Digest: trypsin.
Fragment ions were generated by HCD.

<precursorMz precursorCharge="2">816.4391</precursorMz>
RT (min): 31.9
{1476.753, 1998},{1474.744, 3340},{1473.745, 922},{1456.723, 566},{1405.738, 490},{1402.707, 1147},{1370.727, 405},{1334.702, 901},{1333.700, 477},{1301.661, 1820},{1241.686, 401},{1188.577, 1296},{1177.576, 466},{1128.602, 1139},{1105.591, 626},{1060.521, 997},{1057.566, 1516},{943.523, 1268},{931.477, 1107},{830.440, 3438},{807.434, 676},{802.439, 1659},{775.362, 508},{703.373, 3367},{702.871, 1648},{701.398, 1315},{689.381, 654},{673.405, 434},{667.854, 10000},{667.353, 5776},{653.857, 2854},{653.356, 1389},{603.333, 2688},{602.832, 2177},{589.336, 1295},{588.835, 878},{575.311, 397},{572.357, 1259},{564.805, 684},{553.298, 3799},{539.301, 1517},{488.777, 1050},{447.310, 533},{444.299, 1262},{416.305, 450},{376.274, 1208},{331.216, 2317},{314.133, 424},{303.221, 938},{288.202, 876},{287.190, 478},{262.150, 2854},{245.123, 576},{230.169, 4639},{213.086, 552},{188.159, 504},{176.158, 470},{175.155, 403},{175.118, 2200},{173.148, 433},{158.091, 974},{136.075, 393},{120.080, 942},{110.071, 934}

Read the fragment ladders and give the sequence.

From precursor m/z 816.4391 and charge 2+, the neutral mass comes to 1630.864 Da.

The y-ion series, read from the C-terminus, with a start of 19.018 (water plus a proton):
y1 175.118: +156.100 = R
y2 262.150: +87.032 = S
y ion 575.311: +313.161 = residues not identified by this step
y ion 802.439: +227.128 = a gap (could be A + R, or L/I + N, or Q + V, in either order)
y ion 931.477: +129.038 = E
y ion 1060.521: +129.044 = E
y ion 1188.577: +128.056 = Q
y ion 1301.661: +113.084 = L/I
Last y -> MH+ (whole peptide): 330.21 = T with the terminal +229.16

Reading the b ions from the N-terminus, with a proton (1.007) as the start:
b1 331.216: +330.209 = T with the terminal +229.16
b2 444.299: +113.083 = L/I
b3 572.357: +128.058 = Q
b4 701.398: +129.041 = E
b5 830.440: +129.042 = E
b6 943.523: +113.083 = L/I
b7 1057.566: +114.043 = N
b8 1128.602: +71.036 = A
b9 1241.686: +113.084 = L/I
b10 1370.727: +129.041 = E
Step from the final b ion to the whole peptide (MH+ - H2O): 243.13 = a gap (could be R + S, in either order)

The peptide in the match is (tmt)-TLQEEINALESR, at 1630.873 Da by calculation. Caveat: nothing in these steps tells L from I.

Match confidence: 99%
Interpreted peaks: 158.091 is y(1)-NH3; 175.118 is y(1); 230.169 is tag ion; 245.123 is y(2)-NH3; 262.150 is y(2); 303.221 is a(1); 331.216 is b(1); 416.305 is a(2); 444.299 is b(2); 572.357 is b(3); 575.311 is y(5); 673.405 is a(4); 701.398 is b(4); 802.439 is y(7); 807.434 is precursor-H2O^2; 830.440 is b(5); 931.477 is y(8); 943.523 is b(6); 1057.566 is b(7); 1060.521 is y(9); 1128.602 is b(8); 1188.577 is y(10); 1241.686 is b(9); 1301.661 is y(11); 1370.727 is b(10)